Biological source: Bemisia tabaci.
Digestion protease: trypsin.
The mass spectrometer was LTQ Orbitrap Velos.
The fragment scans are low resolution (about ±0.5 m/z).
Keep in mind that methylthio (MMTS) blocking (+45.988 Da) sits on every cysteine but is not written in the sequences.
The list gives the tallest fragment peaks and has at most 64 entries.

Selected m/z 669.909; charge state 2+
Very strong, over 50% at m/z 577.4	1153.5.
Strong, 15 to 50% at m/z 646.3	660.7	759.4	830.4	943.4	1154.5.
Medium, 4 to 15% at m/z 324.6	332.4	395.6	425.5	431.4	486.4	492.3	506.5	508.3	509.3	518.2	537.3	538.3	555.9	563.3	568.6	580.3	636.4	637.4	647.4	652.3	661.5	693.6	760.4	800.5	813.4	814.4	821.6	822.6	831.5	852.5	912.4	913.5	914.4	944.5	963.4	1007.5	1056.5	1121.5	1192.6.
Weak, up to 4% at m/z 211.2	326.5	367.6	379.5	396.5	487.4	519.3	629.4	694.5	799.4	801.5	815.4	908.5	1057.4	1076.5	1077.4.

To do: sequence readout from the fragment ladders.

Precursor m/z 669.909 at 2+ works out to 1337.803 Da neutral mass.

Reading from the C-terminal end, the y series starts at water plus a proton (19.018):
y? 518.2: +499.2 = residues left unassigned
y? 646.3: +128.1 = K/Q
y? 759.4: +113.1 = L/I
y? 830.4: +71.0 = A
y? 943.4: +113.0 = L/I
y? 1056.5: +113.1 = L/I
y? 1153.5: +97.0 = P
End of the y ladder to MH+: 185.3 = a mass that would fit A + N, or G + K/Q

Reading the b ions from the N-terminus, with a proton (1.007) as the start:
b? 509.3: +508.3 = residues left unassigned
b? 580.3: +71.0 = A
b? 693.6: +113.3 = L/I
b? 821.6: +128.0 = K/Q
b? 908.5: +86.9 = S
b? 1007.5: +99.0 = V
b? 1121.5: +114.0 = N
b? 1192.6: +71.1 = A
The last b ion falls 128.2 short of MH+ minus water, which corresponds to K/Q

These steps get as far as [185.3]PLLAL(K/Q)SVNA(K/Q), leaving the gaps open. Mass does not tell L from I, so L stands for either.

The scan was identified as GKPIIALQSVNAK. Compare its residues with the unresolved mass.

185.3: GK, 185.116 by calculation
Total: 1337.803 Da calculated, 1337.803 Da from the precursor.

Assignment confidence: 0.99
Fragment annotation: {"b5-NH3": 492.3, "b5": 509.3, "y5": 518.2, "y5+i": 519.3, "b6-NH3": 563.3, "y11^2": 577.4, "b6": 580.3, "y6": 646.3, "y6+i": 647.4, "prec-H2O^2": 660.7, "b7": 693.6, "b7+i": 694.5, "y7": 759.4, "y7+i": 760.4, "y8-NH3": 813.4, "y8-NH3+i": 814.4, "b8": 821.6, "b8+i": 822.6, "y8": 830.4, "y8+i": 831.5, "b9": 908.5, "y9": 943.4, "y9+i": 944.5, "b10": 1007.5, "y10": 1056.5, "y10+i": 1057.4, "b11": 1121.5, "y11": 1153.5, "y11+i": 1154.5, "b12": 1192.6}